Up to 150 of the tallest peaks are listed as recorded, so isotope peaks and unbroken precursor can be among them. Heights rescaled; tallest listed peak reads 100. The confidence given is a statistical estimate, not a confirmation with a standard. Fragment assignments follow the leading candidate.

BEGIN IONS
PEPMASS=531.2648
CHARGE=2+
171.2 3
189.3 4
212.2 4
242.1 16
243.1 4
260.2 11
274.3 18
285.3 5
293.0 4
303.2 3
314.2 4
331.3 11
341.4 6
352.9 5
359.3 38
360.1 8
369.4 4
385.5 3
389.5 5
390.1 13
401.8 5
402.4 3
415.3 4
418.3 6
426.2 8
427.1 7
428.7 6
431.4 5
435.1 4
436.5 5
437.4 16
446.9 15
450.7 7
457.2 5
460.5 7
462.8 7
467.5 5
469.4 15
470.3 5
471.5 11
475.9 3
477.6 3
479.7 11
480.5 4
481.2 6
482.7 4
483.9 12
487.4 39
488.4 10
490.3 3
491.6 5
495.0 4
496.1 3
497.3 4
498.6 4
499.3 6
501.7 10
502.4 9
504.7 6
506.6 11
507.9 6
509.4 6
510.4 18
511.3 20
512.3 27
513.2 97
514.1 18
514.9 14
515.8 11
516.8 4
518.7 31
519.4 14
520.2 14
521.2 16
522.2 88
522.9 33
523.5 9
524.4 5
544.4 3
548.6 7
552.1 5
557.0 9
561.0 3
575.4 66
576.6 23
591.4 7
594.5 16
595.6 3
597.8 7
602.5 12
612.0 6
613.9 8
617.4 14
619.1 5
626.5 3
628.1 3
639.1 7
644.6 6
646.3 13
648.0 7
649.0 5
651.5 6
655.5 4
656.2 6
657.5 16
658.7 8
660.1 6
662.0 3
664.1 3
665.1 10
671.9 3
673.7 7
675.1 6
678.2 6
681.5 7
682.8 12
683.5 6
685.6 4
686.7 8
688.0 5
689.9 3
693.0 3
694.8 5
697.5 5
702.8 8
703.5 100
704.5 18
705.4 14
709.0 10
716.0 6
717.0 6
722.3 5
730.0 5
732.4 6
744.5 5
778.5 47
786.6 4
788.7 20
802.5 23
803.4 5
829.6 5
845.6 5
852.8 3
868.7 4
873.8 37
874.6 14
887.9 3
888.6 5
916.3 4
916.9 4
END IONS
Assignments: y2+ +VR (274.3); y5+ +GED (575.4); y6+ +Q (703.5); y7+ +V (802.5); y8++ +A (437.4); b2+ +ST (189.3); b3+ +A (260.2); b4+ +V (359.3); b5+ +Q (487.4); b6+ +G (544.4); b2-H2O+ (171.2); b4-H2O+ (341.4); b5-H2O+ (469.4); a4+ (331.3); parent-H2O++ (522.2); b4+ 13C (360.1); b5+ 13C (488.4); y5+ 13C (576.6); y6+ 13C (704.5); y7+ 13C (803.4)
Proposed peptides:
#1 STAVQGEDVR (confidence 99%)
Precursor mass error: +0.1 ppm | Share of listed intensity explained: 31% | Bond coverage: 6 of 9 | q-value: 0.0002 | Residues the ladder does not order: S1-T2, E7-D8, V9-R10

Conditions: Sample source (organism): Selaginella moellendorffii. The sample: run type: fraction series; material: green tissue; extract: native protein extract, size exclusion chromatography; fraction: SEC fraction 03. Proteolysis was carried out with trypsin. Instrument | Orbitrap Fusion Lumos. Fragment m/z values are accurate only to about 0.5.